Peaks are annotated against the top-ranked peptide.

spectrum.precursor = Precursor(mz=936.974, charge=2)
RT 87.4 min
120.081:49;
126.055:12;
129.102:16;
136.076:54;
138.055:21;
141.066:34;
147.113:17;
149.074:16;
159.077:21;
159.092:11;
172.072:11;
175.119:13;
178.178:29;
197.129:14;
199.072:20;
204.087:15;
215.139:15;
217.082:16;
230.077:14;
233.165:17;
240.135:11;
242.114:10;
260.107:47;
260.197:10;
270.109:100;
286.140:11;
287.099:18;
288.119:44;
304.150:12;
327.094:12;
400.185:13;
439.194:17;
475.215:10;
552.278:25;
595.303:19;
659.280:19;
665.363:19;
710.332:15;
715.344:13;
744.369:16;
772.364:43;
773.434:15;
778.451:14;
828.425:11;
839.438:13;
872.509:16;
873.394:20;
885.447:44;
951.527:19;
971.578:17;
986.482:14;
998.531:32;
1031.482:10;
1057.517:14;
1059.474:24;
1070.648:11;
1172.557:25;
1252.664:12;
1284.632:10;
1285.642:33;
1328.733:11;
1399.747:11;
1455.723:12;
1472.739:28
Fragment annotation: 304.150 -> y3, 475.215 -> y5, 951.527 -> y9, 1252.664 -> y12, 1472.739 -> y14, 159.077 -> b2, 288.119 -> b3, 1059.474 -> b10, 1172.557 -> b11, 1285.642 -> b12, 286.140 -> y3-H2O, 400.185 -> y4-H2O, 141.066 -> b2-H2O, 270.109 -> b3-H2O, 1031.482 -> a10, 287.099 -> internal-GND, 439.194 -> internal-SDVH, 136.076 -> immonium Y
Best match: ASELGYSDVHLLLGNDGL 0.99
Molecular formula: C82H129N21O29; Theoretical neutral mass: 1871.9265 Da; Bond coverage: 10 of 17; Precursor neutral mass: 1871.933 Da; Residues whose order the peaks leave open: A1-S2, G5-Y6, S7-V9, G14-N15, D16-L18

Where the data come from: Peptides were produced with trypsin as the protease. These are HCD spectra acquired on Orbitrap Fusion Lumos.